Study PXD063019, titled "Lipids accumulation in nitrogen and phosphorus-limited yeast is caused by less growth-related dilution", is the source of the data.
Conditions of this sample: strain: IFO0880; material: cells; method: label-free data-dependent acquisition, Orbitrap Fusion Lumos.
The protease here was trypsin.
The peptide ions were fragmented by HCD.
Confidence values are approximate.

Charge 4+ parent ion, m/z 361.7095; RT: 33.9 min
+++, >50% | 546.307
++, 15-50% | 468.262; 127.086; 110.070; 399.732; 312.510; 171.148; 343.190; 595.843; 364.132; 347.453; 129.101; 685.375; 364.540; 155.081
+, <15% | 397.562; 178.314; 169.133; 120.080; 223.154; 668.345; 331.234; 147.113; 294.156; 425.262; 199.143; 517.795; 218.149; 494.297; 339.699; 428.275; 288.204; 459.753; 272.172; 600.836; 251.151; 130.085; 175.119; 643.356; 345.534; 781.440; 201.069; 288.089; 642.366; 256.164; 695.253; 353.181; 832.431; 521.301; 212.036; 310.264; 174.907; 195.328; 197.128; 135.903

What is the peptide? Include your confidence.
GPVVGVHLAGERPR
Match confidence: near certain, 99%

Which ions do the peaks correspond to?
| m/z | ion |
|---|---|
| 175.119 | y1 |
| 272.172 | y2 |
| 428.275 | y3 |
| 685.375 | y6 |
| 343.190 | y6^2 |
| 399.732 | y7^2 |
| 468.262 | y8^2 |
| 312.510 | y8^3 |
| 517.795 | y9^2 |
| 345.534 | y9^3 |
| 546.307 | y10^2 |
| 364.540 | y10^3 |
| 595.843 | y11^2 |
| 397.562 | y11^3 |
| 347.453 | y13^4 |
| 155.081 | b2 |
| 668.345 | y6-NH3 |
| 781.440 | y7-NH3 |
| 459.753 | y8-NH3^2 |
| 127.086 | a2 |
| 169.133 | PV-CO internal |
| 171.148 | VV-CO internal |
| 197.128 | PV internal |
| 199.143 | VV internal |
| 223.154 | HL-CO internal |
| 251.151 | HL internal |
| 256.164 | VVG internal |
| 294.156 | GVH internal |
| 110.070 | Imm-H |